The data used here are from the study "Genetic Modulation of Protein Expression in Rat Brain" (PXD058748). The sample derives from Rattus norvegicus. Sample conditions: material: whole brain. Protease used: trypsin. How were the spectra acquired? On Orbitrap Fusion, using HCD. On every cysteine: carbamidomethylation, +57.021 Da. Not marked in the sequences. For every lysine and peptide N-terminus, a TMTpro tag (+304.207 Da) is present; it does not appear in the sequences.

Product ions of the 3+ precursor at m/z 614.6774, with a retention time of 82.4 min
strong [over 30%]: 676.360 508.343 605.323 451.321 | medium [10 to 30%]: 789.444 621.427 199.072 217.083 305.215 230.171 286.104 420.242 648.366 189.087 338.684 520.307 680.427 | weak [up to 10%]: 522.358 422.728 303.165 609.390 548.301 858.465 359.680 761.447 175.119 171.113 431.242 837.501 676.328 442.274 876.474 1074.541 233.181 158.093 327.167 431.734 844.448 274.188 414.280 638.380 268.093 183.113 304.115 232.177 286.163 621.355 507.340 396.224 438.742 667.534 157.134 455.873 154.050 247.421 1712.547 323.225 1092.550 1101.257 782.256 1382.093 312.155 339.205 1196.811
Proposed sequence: DQGAISESELGK [very high, 99%]
Molecular formula: C66[13C]14H134N16[15N]4O28
Calculated mass: 1841.0028 Da
Share of listed intensity explained: 73%
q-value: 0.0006
Species: Rattus norvegicus
Peak assignments: 451.321 -> y1; 508.343 -> y2; 621.427 -> y3; 837.501 -> y5; 420.242 -> b1; 548.301 -> b2; 605.323 -> b3; 676.360 -> b4; 789.444 -> b5; 876.474 -> b6; 1092.550 -> b8; 858.465 -> b6-H2O; 1074.541 -> b8-H2O; 520.307 -> a2; 648.366 -> a4; 761.447 -> a5; 171.113 -> LG internal; 189.087 -> SE-CO internal; 199.072 -> SE-H2O internal; 217.083 -> SE internal; 286.104 -> SES-H2O internal; 304.115 -> SES internal; 305.215 -> cleaved tag